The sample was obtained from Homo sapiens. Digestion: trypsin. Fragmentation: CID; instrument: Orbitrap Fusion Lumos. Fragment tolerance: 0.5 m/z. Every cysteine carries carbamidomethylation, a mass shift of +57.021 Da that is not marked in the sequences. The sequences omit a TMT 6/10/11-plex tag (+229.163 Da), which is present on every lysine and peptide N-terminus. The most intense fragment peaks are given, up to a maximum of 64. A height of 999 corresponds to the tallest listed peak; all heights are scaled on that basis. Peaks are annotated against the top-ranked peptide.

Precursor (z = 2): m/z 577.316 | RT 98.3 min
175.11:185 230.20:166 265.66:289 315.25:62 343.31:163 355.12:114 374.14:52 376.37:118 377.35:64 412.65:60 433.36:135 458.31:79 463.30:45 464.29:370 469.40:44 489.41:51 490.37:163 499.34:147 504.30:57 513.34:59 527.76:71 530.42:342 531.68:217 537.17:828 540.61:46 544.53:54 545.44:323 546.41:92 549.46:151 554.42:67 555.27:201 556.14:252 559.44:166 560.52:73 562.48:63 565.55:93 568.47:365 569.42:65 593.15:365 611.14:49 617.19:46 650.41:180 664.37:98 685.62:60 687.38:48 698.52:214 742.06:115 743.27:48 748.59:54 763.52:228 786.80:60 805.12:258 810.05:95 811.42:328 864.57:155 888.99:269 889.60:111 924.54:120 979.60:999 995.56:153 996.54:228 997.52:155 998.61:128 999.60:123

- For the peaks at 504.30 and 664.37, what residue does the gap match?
  A difference of 160.07 is observed; it matches cysteine (C) with carbamidomethylation, residue mass 160.03.

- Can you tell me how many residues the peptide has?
  Residues: 7.

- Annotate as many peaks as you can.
  y1+ +R 175.11; y4+ +LTD 504.30; y5+ +C 664.37; y6+ +F 811.42; b1+ +L 343.31; b2+ +F 490.37; b3+ +C 650.41; b4+ +L 763.52; b5+ +T 864.57; b6+ +D 979.60; y3-NH3+ 374.14; a1+ 315.25; prec-H2O++ 568.47

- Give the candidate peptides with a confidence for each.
  #1 LFCLTDR - very strong